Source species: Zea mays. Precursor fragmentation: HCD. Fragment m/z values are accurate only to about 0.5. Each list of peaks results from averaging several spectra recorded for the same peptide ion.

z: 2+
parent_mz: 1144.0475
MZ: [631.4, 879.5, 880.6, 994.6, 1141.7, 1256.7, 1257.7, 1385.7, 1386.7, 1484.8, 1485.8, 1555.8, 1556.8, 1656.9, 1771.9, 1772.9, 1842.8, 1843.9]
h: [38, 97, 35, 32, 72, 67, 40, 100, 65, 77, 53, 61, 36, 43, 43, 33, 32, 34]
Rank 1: YPALADTAVEDFDATFAVNTR, confident, 99%
PTMs: none | Monoisotopic mass: 2286.0804 Da | Explained intensity: 100% | Cleavages seen: 10 of 20
Labelled peaks: 631.4 -> b6 | 879.5 -> y8 | 880.6 -> y8 M+1 | 994.6 -> y9 | 1141.7 -> y10 | 1256.7 -> y11 | 1257.7 -> y11 M+1 | 1385.7 -> y12 | 1386.7 -> y12 M+1 | 1484.8 -> y13 | 1485.8 -> y13 M+1 | 1555.8 -> y14 | 1556.8 -> y14 M+1 | 1656.9 -> y15 | 1771.9 -> y16 | 1772.9 -> y16 M+1 | 1842.8 -> y17 | 1843.9 -> y17 M+1